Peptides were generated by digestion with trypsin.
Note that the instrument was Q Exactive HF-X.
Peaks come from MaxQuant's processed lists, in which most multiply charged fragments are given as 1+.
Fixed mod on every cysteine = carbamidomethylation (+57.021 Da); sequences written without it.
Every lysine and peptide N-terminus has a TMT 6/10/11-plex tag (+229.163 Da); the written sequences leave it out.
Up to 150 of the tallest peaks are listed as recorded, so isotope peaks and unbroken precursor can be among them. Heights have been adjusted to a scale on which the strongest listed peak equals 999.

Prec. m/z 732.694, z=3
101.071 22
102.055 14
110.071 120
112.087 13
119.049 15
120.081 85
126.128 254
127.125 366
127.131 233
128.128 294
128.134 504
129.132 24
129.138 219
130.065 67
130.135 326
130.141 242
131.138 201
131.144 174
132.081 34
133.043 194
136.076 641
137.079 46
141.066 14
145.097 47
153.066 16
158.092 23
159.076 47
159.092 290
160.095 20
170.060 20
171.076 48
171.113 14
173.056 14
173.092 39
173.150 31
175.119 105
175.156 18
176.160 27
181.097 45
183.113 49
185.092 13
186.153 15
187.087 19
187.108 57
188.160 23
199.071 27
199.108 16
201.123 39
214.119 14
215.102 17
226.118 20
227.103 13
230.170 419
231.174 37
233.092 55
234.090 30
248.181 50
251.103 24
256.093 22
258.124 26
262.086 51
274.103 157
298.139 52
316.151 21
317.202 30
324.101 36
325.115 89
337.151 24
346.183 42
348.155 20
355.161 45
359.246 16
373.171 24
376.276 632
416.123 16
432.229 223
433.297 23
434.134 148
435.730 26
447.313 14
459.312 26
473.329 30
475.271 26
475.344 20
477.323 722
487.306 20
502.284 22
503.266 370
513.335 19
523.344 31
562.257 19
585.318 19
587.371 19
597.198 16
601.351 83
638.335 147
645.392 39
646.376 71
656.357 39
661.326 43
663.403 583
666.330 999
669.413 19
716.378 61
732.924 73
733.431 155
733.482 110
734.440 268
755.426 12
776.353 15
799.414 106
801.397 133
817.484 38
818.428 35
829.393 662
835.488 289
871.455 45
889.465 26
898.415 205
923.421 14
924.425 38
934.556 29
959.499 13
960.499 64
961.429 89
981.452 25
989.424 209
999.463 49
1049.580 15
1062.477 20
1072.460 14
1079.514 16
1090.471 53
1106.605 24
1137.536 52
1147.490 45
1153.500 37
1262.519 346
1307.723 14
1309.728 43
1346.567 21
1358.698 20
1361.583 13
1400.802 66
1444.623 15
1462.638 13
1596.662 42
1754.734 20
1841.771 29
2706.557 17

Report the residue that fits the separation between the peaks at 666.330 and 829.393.
The interval measures 163.063 and matches tyrosine (Y), residue mass 163.063.

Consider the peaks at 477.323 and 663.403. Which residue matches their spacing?
Taking the difference yields 186.080, in agreement with tryptophan (W), residue mass 186.079.

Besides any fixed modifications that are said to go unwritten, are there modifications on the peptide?
No modification to report.

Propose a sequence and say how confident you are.
SDAYYCTGDVTAWTK
Estimated confidence: high, 99%

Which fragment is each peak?
y1+ 376.276
y2+ 477.323
y3+ 663.403
y4+ 734.440
y5+ 835.488
y6+ 934.556
y7+ 1049.580
y8+ 1106.605
b1+ 317.202
b2+ 432.229
b3+ 503.266
b4+ 666.330
b5+ 829.393
b6+ 989.424
b7+ 1090.471
b8+ 1147.490
b9+ 1262.519
b10+ 1361.583
b11+ 1462.638
y1-NH3+ 359.246
y2-H2O+ 459.312
y3-H2O+ 645.392
y3-NH3+ 646.376
y5-H2O+ 817.484
b7-H2O+ 1072.460
b11-H2O+ 1444.623
a3+ 475.271
a4+ 638.335
a5+ 801.397
a6+ 961.429
a7+ 1062.477
internal TG-H2O 141.066
internal TA-CO 145.097
internal TG 159.076
internal GD 173.056
internal TA 173.092
internal VT-H2O 183.113
internal DV-CO 187.108
internal VT 201.123
internal DV 215.102
internal CT-CO 234.090
internal TGD-H2O 256.093
internal AW 258.124
internal CT 262.086
internal TGD 274.103
internal DVT-H2O 298.139
internal DVT 316.151
internal YC 324.101
internal TGDV 373.171
internal CTGD 434.134
imm C(cam) 133.043
imm Y 136.076
imm W 159.092
intact tag 230.170
reporter 126.128
reporter 127.125
reporter 127.131
reporter 128.128
reporter 128.134
reporter 129.132
reporter 129.138
reporter 130.135
reporter 130.141
reporter 131.138
reporter 131.144
imm Y isotope 137.079
imm W isotope 160.095
intact tag isotope 231.174

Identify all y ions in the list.
y1, y2, y3, y4, y5, y6, y7 and y8.

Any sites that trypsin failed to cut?
None.

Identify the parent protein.
Poly [ADP-ribose] polymerase 1 (PARP1, P09874), residues 306 to 320.